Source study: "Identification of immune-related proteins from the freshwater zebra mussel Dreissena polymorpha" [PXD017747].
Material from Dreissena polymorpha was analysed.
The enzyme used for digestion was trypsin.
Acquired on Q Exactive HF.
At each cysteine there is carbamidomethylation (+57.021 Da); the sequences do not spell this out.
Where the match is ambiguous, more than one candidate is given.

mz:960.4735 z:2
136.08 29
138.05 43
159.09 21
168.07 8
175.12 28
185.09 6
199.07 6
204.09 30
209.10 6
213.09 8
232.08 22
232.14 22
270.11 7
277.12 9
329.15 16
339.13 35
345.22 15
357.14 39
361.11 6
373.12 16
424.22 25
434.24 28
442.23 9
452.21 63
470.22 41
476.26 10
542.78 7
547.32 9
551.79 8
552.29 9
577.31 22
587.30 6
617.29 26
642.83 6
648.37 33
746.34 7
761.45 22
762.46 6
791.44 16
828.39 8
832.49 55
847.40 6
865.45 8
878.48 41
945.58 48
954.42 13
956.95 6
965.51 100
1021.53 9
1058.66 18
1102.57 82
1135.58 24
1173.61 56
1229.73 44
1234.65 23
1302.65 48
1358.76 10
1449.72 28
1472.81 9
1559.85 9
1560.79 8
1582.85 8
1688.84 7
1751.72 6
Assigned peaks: y1 (175.12); b2 (232.08); b3 (361.11); y4 (434.24); y5 (547.32); y6 (648.37); y7 (761.45); y8 (832.49); y9 (945.58); y10 (1058.66); y12 (1229.73); y13 (1358.76); y14 (1472.81); y15 (1559.85)
Top candidate: ACESNEGNLLALTITASR
Confidence in the match: 90%
Mods: only the fixed ones | Calculated mass: 1918.9418 Da | Share of listed intensity explained: 24% | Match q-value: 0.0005 | Source protein: methylmalonyl-CoA mutase (DPMN_058799, A0A9D4C2V9) | Location: 548-565 | Species: Dreissena polymorpha